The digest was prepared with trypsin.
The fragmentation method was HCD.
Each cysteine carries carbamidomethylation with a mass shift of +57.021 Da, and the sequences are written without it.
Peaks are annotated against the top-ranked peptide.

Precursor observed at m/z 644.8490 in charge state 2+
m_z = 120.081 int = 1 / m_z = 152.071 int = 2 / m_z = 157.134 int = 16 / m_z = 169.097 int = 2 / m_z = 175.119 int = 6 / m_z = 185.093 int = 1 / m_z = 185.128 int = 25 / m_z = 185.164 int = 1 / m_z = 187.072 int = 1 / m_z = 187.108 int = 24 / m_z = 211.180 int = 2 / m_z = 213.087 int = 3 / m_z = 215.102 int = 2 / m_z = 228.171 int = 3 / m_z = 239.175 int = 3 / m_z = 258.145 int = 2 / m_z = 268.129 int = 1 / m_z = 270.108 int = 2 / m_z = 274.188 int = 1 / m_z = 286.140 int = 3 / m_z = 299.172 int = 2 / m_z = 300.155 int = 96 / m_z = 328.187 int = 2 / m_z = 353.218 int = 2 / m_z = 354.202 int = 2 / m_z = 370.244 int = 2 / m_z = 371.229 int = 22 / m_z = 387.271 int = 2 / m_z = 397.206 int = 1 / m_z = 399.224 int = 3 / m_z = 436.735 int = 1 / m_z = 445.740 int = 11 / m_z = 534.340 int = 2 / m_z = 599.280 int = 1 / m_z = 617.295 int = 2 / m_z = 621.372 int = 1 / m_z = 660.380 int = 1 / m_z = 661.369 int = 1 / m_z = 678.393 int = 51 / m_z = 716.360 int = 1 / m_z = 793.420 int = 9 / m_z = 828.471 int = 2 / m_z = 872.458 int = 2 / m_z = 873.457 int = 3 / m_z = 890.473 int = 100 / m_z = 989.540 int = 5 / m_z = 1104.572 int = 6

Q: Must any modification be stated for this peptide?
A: Yes, as follows: deamidation on N3.

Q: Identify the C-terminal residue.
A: R, arginine.

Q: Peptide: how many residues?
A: Residue count: 12.

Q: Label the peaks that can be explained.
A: 890.47 y8+ | 300.16 b3+ | 678.39 y6+ | 185.13 b2+ | 187.11 int(N(deam)V-CO) | 371.23 a4+ | 157.13 a2+ | 445.74 y8++ | 793.42 y7+ | 175.12 y1+ | 1104.57 y10+ | 989.54 y9+ | 286.14 int(AN(deam)V) | 399.22 b4+ | 213.09 int(PD) | 534.34 y4+ | 215.10 int(N(deam)V) | 872.46 y8-H2O+ | 387.27 y3+ | 617.30 int(PDGSFL) | 270.11 int(PDG) | 370.24 y3-NH3+ | 436.74 y8-H2O++ | 660.38 y6-H2O+ | 274.19 y2+ | 120.08 imm F | 185.09 int(PD-CO) | 187.07 int(AN(deam)) | 621.37 y5+ | 661.37 y6-NH3+

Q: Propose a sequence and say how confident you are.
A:
1) LAN(deam)VPDGSFLVR 0.99

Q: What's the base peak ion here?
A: Peak m/z 890.473 -> y8+: the last 8 residues (PDGSFLVR), charge 1+.

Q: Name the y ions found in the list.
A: y1, y2, y3, y4, y5, y6, y7, y8, y9 and y10.